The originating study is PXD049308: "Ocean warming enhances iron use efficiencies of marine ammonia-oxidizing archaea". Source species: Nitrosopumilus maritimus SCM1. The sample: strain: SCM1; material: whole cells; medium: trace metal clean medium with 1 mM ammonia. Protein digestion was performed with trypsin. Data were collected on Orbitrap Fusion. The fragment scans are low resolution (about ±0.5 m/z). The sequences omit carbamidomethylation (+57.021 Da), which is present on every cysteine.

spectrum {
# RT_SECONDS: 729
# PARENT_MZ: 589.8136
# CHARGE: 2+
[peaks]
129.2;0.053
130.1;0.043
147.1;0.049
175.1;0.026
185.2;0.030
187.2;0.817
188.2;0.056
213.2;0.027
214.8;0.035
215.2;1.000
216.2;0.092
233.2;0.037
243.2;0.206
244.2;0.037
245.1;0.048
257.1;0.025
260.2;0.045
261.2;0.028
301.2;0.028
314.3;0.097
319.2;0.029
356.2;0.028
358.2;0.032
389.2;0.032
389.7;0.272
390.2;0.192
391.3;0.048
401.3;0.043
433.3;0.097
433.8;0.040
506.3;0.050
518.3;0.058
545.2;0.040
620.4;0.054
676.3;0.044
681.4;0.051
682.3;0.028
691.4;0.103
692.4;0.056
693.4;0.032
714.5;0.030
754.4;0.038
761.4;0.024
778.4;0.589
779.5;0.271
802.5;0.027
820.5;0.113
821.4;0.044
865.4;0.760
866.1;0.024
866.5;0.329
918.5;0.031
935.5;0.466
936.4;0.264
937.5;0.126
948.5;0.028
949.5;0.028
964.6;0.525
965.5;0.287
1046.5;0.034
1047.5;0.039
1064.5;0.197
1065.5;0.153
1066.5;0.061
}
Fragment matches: 175.1 [y1]; 319.2 [y3]; 390.2 [y4]; 518.3 [y5]; 681.4 [y6]; 778.4 [y7]; 389.7 [y7²⁺]; 865.4 [y8]; 433.3 [y8²⁺]; 964.6 [y9]; 215.2 [b2]; 314.3 [b3]; 401.3 [b4]; 245.1 [y2-NH3]; 301.2 [y3-H2O]; 187.2 [a2]; 391.3 [y4 M+1]; 682.3 [y6 M+1]; 779.5 [y7 M+1]; 965.5 [y9 M+1]
Ranking:
1. TLVSPYQAGSR: 0.99
Mods: none
Molecular formula: C51H83N15O17
Precursor mass error: +3.0 ppm
Intensity explained: 61%
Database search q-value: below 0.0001
Observed mass: 1177.613 Da